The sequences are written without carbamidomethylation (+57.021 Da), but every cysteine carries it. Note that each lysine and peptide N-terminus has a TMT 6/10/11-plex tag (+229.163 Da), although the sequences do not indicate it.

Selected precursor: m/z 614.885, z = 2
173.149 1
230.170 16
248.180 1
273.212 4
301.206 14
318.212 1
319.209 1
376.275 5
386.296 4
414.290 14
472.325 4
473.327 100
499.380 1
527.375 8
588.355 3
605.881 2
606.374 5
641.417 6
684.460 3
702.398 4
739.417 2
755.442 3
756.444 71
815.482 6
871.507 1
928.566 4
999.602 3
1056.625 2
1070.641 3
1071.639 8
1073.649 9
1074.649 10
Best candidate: AILNDPK, probability 0.99
Modifications: only the fixed ones
Formula: C50[13C]8H99N11[15N]2O15
Calculated monoisotopic mass: 1227.7593 Da
Explained intensity: 84%
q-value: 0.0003
Source protein: Protein phosphatase 2C homolog 2 (CTHT_0050940, G0SD91)
Residues: 112-118
Neutral mass: 1227.755 Da
Order not fixed by the main ion series: none
Interpreted peaks: intact tag (230.170) | a1 (273.212) | b1 (301.206) | y1 (376.275) | a2 (386.296) | b2 (414.290) | y2 (473.327) | a3 (499.380) | b3 (527.375) | y3 (588.355) | precursor-H2O++ (605.881) | precursor-NH3++ (606.374) | b4 (641.417) | y4 (702.398) | b5-NH3 (739.417) | b5 (756.444) | y5 (815.482) | y6 (928.566)

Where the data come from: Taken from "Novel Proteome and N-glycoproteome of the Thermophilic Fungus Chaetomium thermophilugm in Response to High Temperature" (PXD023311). Sampled organism(s): Thermochaetoides thermophila. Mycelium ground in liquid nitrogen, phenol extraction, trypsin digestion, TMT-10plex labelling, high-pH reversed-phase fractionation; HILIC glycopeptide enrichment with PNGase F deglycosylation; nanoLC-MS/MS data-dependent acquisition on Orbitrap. The peptides come from proteins digested with trypsin. Fragmentation was carried out by HCD, with Q Exactive Plus as the instrument.